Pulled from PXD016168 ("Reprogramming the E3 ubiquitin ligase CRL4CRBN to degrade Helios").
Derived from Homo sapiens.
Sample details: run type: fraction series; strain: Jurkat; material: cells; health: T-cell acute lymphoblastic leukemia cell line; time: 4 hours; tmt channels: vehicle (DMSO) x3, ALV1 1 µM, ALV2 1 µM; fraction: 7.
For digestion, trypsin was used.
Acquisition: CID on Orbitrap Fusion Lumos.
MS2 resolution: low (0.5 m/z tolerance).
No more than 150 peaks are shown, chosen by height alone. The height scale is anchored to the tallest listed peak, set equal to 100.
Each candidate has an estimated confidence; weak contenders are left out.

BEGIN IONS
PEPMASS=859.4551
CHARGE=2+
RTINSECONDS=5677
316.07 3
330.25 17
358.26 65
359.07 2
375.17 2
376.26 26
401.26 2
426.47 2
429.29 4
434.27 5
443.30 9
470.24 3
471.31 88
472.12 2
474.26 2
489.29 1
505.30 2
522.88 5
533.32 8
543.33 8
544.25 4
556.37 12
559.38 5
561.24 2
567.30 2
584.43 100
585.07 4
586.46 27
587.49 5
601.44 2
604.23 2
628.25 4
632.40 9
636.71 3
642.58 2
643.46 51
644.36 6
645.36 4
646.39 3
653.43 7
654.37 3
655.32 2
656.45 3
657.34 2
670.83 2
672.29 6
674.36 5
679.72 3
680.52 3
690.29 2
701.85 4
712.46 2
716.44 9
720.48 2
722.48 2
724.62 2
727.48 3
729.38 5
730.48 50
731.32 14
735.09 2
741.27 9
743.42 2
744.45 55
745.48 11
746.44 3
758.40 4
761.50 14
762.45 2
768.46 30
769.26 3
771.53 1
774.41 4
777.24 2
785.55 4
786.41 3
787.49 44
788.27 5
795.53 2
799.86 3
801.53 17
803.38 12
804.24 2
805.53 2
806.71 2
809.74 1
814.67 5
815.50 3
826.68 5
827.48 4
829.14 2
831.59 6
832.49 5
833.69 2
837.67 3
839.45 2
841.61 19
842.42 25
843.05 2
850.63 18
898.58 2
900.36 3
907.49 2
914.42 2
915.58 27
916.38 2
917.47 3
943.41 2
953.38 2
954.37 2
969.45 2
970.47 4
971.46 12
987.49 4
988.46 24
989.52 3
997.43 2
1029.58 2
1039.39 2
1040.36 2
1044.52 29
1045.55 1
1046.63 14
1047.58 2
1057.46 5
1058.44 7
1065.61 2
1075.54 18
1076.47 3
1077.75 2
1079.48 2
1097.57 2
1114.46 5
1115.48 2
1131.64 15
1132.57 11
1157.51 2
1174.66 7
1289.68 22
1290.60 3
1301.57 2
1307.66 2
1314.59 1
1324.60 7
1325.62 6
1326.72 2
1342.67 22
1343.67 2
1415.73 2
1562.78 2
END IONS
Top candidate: SDLIDQMNASGPIK(tmt) [99%]
Formula: C70[13C]4H125N18[15N]O25S | Bonds covered: 9 of 13 | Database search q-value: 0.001 | Organism: Homo sapiens | Neutral mass: 1716.896 Da
Assignments: 358.26 -> y1-18; 359.07 -> y1-18 iso1; 376.26 -> y1; 429.29 -> b4; 471.31 -> y2-18; 472.12 -> y2-18 iso1; 586.46 -> y3; 587.49 -> y3 iso1; 643.46 -> y4; 672.29 -> b6; 712.46 -> y5-18; 730.48 -> y5; 731.32 -> y5 iso1; 801.53 -> y6; 803.38 -> b7; 804.24 -> b7 iso1; 850.63 -> prec-18^2; 898.58 -> y7-17; 900.36 -> b8-17; 915.58 -> y7; 916.38 -> y7 iso1; 917.47 -> b8; 970.47 -> b9-18; 971.46 -> b9-17; 988.46 -> b9; 989.52 -> b9 iso1; 1029.58 -> y8-17; 1046.63 -> y8; 1047.58 -> y8 iso1; 1057.46 -> b10-18; 1058.44 -> b10-17; 1075.54 -> b10; 1076.47 -> b10 iso1; 1114.46 -> b11-18; 1174.66 -> y9; 1289.68 -> y10; 1290.60 -> y10 iso1; 1324.60 -> b13-18; 1342.67 -> b13; 1343.67 -> b13 iso1